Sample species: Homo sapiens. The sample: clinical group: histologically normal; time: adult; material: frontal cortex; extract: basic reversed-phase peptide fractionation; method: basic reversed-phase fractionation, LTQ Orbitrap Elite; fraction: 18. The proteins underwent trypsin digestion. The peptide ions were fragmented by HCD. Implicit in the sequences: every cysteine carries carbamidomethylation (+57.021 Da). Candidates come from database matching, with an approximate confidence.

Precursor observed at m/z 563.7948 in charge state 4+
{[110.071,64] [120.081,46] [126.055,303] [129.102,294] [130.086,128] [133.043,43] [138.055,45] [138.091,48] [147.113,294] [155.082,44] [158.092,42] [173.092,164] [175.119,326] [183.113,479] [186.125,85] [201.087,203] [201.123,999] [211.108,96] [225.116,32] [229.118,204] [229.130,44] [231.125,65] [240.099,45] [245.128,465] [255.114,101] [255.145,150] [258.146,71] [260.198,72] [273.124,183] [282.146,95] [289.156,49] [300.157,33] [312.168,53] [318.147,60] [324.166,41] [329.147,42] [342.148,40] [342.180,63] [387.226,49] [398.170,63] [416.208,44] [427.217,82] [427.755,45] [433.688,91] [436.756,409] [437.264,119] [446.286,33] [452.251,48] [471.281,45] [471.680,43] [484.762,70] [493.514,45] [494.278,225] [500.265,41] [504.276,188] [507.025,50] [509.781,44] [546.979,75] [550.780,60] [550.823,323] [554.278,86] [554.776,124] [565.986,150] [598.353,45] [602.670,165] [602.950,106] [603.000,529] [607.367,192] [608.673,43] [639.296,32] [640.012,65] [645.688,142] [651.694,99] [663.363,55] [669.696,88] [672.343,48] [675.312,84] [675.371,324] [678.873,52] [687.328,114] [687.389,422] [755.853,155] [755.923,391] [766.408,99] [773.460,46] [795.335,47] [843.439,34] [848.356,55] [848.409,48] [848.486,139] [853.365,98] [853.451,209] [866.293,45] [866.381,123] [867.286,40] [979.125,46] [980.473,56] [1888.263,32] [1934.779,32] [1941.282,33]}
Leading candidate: EVAEQGKHCILDVSANAVRR (90%)
Modified residues: only the fixed ones; Formula: C93H158N32O31S; Theoretical neutral mass: 2251.1491 Da; Matched intensity: 33%; Bond coverage: 12 of 19; Protein: Disks large homolog 4 (DLG4, P78352); Protein positions: 618-637; Measured neutral mass: 2251.150 Da
Fragment assignments: 201.123: a2; 436.756: y8^2+; 175.119: y1; 675.371: y18^3+; 550.823: y10^2+; 494.278: y9^2+; 229.118: b2; 607.367: y11^2+; 504.276: y13^3+; 565.986: y15^3+; 211.108: b2-18; 282.146: b3-18; 546.979: y14^3+; 258.146: VSA internal; 110.071: imm(H); 678.873: y12-17^2+; 387.226: y7^2+; 427.755: y8-18^2+; 598.353: y5-17; 133.043: imm(C(cam)); 608.673: y16^3+; 329.147: AEQ internal; 158.092: y1-17; 300.157: b3